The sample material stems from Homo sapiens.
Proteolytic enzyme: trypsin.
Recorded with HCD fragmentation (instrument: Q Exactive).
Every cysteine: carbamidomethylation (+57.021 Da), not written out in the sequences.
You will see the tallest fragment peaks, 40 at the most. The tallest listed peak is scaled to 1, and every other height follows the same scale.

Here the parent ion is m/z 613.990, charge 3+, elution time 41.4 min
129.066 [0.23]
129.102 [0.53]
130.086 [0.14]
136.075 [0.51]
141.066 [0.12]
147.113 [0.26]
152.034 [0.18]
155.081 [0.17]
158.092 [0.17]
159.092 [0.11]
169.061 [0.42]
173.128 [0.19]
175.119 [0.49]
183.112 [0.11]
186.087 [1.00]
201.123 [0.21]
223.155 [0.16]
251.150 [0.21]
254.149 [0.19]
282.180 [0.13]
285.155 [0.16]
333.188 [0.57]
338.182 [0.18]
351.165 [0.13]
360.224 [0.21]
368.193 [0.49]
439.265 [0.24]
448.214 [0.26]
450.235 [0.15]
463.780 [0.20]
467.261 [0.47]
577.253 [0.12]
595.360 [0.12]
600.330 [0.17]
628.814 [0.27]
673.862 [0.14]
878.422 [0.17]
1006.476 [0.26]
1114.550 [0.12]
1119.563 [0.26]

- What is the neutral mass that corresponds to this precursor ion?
  Neutral mass: 1838.948 Da; formula: (m/z − 1.00728) × 3.

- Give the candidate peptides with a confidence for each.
  GQVVTVHLQTSLEN[Deamidated]GTR [confident]

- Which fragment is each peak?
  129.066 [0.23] [?]
129.102 [0.53] [?]
130.086 [0.14] [?]
136.075 [0.51] [?]
141.066 [0.12] [?]
147.113 [0.26] [?]
152.034 [0.18] [?]
155.081 [0.17] [?]
158.092 [0.17] [a2]
159.092 [0.11] [?]
169.061 [0.42] [b2-NH3]
173.128 [0.19] [VT-CO internal]
175.119 [0.49] [y1]
183.112 [0.11] [VT-H2O internal]
186.087 [1.00] [b2]
201.123 [0.21] [VT internal]
223.155 [0.16] [HL-CO internal]
251.150 [0.21] [HL internal]
254.149 [0.19] [?]
282.180 [0.13] [?]
285.155 [0.16] [b3]
333.188 [0.57] [y3]
338.182 [0.18] [TVH internal]
351.165 [0.13] [?]
360.224 [0.21] [?]
368.193 [0.49] [?]
439.265 [0.24] [?]
448.214 [0.26] [y4]
450.235 [0.15] [?]
463.780 [0.20] [?]
467.261 [0.47] [b5-H2O]
577.253 [0.12] [y5]
595.360 [0.12] [?]
600.330 [0.17] [?]
628.814 [0.27] [y11++]
673.862 [0.14] [?]
878.422 [0.17] [y8]
1006.476 [0.26] [y9]
1114.550 [0.12] [?]
1119.563 [0.26] [y10]

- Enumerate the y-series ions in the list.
  y1, y3, y4, y5, y8, y9, y10 and y11.

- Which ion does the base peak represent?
  m/z 186.087 is b2: the first 2 residues (GQ), charge 1+.